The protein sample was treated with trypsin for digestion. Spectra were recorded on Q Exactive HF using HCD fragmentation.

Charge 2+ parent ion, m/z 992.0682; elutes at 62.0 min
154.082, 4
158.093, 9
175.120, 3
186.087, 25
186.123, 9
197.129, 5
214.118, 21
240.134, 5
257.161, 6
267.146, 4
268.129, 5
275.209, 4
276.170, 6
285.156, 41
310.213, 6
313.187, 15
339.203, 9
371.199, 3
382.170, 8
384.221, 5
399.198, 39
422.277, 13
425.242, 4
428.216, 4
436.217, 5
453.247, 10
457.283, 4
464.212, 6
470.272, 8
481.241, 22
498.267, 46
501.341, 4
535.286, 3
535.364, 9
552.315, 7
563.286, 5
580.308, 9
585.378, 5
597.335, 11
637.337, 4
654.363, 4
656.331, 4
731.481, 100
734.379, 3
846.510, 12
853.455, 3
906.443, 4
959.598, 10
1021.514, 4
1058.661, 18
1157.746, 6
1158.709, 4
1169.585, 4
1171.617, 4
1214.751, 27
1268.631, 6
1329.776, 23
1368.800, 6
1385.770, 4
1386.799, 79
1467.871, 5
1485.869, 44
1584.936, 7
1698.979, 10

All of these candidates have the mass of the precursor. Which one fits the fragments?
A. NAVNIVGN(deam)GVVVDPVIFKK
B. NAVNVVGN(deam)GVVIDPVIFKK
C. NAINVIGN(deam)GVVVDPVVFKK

Candidate B: NAVNVVGN(deam)GVVIDPVIFKK.

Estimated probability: 99%
Fragment annotation: 158.093 = a2; 186.087 = b2; 186.123 = internal VN-CO; 197.129 = internal PV; 214.118 = internal VN; 257.161 = a3; 267.146 = b3-H2O; 268.129 = b3-NH3; 275.209 = y2; 276.170 = internal FK; 285.156 = b3; 310.213 = internal PVI; 313.187 = internal VNV; 382.170 = b4-NH3; 384.221 = internal AVNV; 399.198 = b4; 422.277 = y3; 425.242 = internal VIDP; 457.283 = internal PVIF; 470.272 = a5; 481.241 = b5-NH3; 498.267 = b5; 535.364 = y4; 580.308 = b6-NH3; 585.378 = internal PVIFK; 597.335 = b6; 637.337 = b7-NH3; 654.363 = b7; 731.481 = y6; 846.510 = y7; 959.598 = y8; 1058.661 = y9; 1214.751 = y11; 1329.776 = y12; 1368.800 = y13-H2O; 1386.799 = y13; 1485.869 = y14; 1584.936 = y15; 1698.979 = y16